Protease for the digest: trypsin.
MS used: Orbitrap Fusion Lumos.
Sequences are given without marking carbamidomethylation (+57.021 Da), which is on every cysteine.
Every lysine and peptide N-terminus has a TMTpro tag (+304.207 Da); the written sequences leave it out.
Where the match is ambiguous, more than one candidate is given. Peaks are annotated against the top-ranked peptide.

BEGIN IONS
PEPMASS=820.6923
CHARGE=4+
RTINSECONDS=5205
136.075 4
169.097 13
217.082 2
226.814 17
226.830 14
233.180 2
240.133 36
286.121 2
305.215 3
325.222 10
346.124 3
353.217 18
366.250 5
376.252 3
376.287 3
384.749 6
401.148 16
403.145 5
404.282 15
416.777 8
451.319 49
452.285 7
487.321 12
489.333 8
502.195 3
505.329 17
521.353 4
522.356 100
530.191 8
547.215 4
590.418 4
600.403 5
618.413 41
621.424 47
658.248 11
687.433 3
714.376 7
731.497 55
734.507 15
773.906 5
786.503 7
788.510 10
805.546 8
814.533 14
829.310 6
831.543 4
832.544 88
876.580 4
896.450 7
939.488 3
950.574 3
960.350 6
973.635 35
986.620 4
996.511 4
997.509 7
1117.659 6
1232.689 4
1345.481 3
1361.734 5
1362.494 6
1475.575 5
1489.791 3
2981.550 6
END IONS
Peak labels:
| m/z | ion |
|---|---|
| 451.32 | y1 |
| 522.36 | y2 |
| 621.42 | y3 |
| 734.51 | y4 |
| 805.55 | y5 |
| 876.58 | y6 |
| 973.64 | y7 |
| 487.32 | y7²⁺ |
| 404.28 | b1 |
| 505.33 | b2 |
| 618.41 | b3 |
| 731.50 | b4 |
| 832.54 | b5 |
| 986.62 | b7 |
| 1117.66 | b8 |
| 1232.69 | b9 |
| 1361.73 | b10 |
| 1489.79 | b11 |
| 600.40 | b3-H2O |
| 814.53 | b5-H2O |
| 376.29 | a1 |
| 590.42 | a3 |
| 169.10 | internal PA |
| 217.08 | internal SE |
| 240.13 | internal PAA |
| 286.12 | internal PGM |
| 346.12 | internal SEE |
| 353.22 | internal IPAA |
| 401.15 | internal PGMD |
| 403.15 | internal SEEG |
| 452.29 | internal PAALV |
| 530.19 | internal PGMDE |
| 658.25 | internal PGMDEQ |
| 305.22 | intact tag |
Assignment: VTILTPGMDEQGNMSEEGIPAALVAK [confident]
Modified residues: only the fixed ones; Formula: C130[13C]14H241N31[15N]4O46S2; Monoisotopic mass: 3278.7387 Da; Error: +0.4 ppm; Backbone bonds with an ion: 17 of 25; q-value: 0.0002; Precursor neutral mass: 3278.740 Da; Order not shown by the fragments: P6-G7, G12-I19